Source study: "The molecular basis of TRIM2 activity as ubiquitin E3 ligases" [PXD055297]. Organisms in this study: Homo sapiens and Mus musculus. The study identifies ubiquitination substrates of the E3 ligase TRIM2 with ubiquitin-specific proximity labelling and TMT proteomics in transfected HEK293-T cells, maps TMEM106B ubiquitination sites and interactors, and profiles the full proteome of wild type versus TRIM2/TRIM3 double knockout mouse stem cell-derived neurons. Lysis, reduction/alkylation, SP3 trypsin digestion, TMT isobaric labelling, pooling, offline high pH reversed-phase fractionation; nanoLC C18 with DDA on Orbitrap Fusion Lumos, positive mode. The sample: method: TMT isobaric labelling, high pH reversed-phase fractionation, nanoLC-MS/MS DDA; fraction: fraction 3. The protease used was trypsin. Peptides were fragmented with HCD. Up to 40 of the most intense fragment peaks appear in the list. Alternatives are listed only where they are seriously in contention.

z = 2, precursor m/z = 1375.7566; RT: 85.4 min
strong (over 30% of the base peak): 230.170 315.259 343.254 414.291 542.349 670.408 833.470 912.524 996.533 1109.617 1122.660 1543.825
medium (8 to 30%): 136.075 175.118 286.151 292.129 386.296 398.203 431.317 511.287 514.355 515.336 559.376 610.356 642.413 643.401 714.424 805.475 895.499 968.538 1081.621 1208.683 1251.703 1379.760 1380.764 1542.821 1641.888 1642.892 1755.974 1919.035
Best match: [TMT6plex]-LAQQYYLVYQEPIPTAQLVQR, 99%
Chemical formula: C125[13C]4H201N30[15N]O35
Monoisotopic mass: 2749.5006 Da
Precursor mass error: -0.7 ppm
Stretches of unproven order: P12-I13, P14-T15, A16-Q20
Interpreted peaks:
175.118,y1
714.424,y6
912.524,y8
1122.660,y10
1251.703,y11
1379.760,y12
1542.821,y13
1641.888,y14
343.254,b1
414.291,b2
542.349,b3
670.408,b4
833.470,b5
996.533,b6
1109.617,b7
1208.683,b8
286.151,y2-NH3
895.499,y8-NH3
315.259,a1
386.296,a2
514.355,a3
642.413,a4
805.475,a5
968.538,a6
1081.621,a7
292.129,QY internal
398.203,PTAQ internal
511.287,PTAQL internal
610.356,PTAQLV internal
136.075,imm. Y
230.170,tag ion
1380.764,y12 13C
1543.825,y13 13C
1642.892,y14 13C